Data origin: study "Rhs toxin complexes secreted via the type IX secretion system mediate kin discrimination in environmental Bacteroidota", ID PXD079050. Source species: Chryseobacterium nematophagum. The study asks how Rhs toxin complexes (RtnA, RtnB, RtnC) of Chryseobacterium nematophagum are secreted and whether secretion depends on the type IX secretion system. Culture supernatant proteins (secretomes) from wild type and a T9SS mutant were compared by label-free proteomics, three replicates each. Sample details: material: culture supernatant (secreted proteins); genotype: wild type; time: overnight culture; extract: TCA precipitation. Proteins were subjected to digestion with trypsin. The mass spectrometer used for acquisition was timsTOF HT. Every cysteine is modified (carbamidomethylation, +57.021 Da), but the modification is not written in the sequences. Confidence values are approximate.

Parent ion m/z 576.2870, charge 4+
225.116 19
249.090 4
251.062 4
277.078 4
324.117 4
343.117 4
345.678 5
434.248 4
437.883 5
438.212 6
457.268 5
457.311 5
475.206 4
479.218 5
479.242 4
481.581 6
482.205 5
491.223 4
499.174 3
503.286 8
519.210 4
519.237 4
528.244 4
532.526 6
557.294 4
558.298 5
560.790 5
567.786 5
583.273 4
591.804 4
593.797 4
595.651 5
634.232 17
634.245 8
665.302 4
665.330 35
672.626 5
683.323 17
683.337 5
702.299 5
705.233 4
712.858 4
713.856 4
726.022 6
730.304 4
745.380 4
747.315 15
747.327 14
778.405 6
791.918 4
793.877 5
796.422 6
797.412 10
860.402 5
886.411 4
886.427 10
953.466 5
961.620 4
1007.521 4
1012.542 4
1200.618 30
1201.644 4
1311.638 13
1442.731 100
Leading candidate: M[Oxidation]EELDLILESVKHDMDAAVK
P(correct): 90%
Elemental formula: C98H164N24O35S2
Matched intensity: 50%
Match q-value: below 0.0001
Protein's organism: Chryseobacterium nematophagum
Assignments:
- y5, 503.286
- y8, 886.411
- y10^2, 557.294
- y11, 1200.618
- y12^2, 665.330
- y13, 1442.731
- y13^3, 481.581
- y14^2, 778.405
- b4, 519.210
- b5, 634.245
- b6, 747.327
- b7, 860.402
- y11-H2O^2, 591.804
- y12-H2O, 1311.638
- y13-H2O^2, 712.858
- b6-CH4SO, 683.323
- a2, 249.090